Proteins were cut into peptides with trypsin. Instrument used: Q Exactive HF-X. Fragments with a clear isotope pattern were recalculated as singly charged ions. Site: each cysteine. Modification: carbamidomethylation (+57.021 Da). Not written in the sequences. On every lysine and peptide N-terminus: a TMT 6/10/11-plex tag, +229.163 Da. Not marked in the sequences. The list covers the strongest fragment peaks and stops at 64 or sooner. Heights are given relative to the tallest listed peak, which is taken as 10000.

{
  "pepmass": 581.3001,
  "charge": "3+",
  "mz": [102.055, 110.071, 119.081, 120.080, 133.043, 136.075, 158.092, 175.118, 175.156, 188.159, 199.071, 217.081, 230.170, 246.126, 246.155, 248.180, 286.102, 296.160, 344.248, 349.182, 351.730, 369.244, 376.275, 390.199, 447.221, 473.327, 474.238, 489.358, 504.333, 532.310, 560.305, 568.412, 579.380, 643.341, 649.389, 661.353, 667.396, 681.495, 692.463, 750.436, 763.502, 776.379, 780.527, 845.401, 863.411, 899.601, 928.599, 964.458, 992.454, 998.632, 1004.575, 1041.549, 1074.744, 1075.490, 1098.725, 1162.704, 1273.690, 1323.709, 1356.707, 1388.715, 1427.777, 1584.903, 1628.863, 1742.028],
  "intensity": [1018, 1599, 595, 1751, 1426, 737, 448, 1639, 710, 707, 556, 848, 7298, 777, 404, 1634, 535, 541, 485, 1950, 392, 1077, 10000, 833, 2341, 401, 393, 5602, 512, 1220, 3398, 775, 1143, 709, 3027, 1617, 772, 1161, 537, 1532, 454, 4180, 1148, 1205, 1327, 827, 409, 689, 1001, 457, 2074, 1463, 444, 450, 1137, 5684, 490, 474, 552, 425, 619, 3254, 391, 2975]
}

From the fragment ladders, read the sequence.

Neutral mass 1740.878 Da (precursor m/z 581.3001, 3+).

Here is the y series, read from the C-terminus and starting from water plus a proton (19.018):
y1 376.275: +357.257 = K(+229.16)
y2 489.358: +113.083 = L/I
y3 649.389: +160.031 = C(+57.02)
y4 750.436: +101.047 = T
From: last y ion; to: whole peptide (MH+); difference: 991.45 = unidentified residues

b ions read from the N-terminal end; the starting point is a proton (1.007):
b1 390.199: +389.192 = C(+57.02) with the terminal +229.16
b2 447.221: +57.022 = G
b3 560.305: +113.084 = L/I
b4 661.353: +101.048 = T
b5 776.379: +115.026 = D
b6 863.411: +87.032 = S
b7 992.454: +129.043 = E

The matching peptide is CGLTDSETCLK; 1740.879 Da is its calculated mass. These steps cannot tell L from I.

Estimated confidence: very strong, 99%
Assigned peaks: 376.275 is y(1) | 230.170 is whole tag | 489.358 is y(2) | 776.379 is b(5) | 560.305 is b(3) | 649.389 is y(3) | 447.221 is b(2) | 661.353 is b(4) | 750.436 is y(4) | 133.043 is imm(C(cam)) | 863.411 is b(6) | 532.310 is a(3) | 845.401 is b(6)-H2O | 102.055 is imm(E) | 992.454 is b(7) | 217.081 is internal TD | 390.199 is b(1) | 643.341 is b(4)-H2O | 964.458 is a(7) | 199.071 is internal TD-H2O | 1075.490 is b(8)-H2O